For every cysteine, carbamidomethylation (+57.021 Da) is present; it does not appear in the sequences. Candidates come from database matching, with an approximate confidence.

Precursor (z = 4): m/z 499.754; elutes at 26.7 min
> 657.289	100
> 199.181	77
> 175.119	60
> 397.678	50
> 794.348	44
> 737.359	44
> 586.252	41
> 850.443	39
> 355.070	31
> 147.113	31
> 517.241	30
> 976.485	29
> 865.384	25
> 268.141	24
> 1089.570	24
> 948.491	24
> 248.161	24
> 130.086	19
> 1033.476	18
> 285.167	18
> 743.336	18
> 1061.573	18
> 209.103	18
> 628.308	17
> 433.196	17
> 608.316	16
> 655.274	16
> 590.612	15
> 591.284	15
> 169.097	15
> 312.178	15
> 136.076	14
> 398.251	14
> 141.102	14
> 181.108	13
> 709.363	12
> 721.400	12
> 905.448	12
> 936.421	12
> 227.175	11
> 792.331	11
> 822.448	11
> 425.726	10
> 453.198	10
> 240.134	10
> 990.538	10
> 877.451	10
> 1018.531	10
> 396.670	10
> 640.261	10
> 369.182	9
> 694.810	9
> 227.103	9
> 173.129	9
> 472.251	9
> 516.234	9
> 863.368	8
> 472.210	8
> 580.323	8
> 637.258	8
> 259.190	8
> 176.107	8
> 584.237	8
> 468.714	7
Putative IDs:
1. LLQRPPEEPAAHANCHR: 0.99
Modifications: only the fixed ones
Formula: C84H134N30O25S
Intensity explained: 56%
Cleavages seen: 13 of 16
Precursor neutral mass: 1994.987 Da
Residues whose order the peaks leave open: Q3-R4, P6-E8
Assigned peaks:
m/z 141.10: internal-PA-CO
m/z 169.10: internal-PA
m/z 175.12: y1
m/z 181.11: internal-AH-CO
m/z 199.18: a2
m/z 209.10: internal-AH
m/z 227.10: internal-PE
m/z 227.18: b2
m/z 240.13: internal-PAA
m/z 285.17: internal-QR
m/z 312.18: y2
m/z 397.68: y6++
m/z 398.25: internal-LQR
m/z 433.20: y7++
m/z 453.20: internal-PPEE
m/z 468.71: y8++
m/z 472.21: y3
m/z 517.24: y9++
m/z 586.25: y4
m/z 590.61: y15+++
m/z 628.31: y16+++
m/z 640.26: y5-NH3
m/z 657.29: y5
m/z 694.81: y12++
m/z 743.34: y13++
m/z 794.35: y6
m/z 865.38: y7
m/z 936.42: y8
m/z 1033.48: y9

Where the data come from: The analysed material came from Homo sapiens. Protease used: trypsin. Acquired with HCD fragmentation.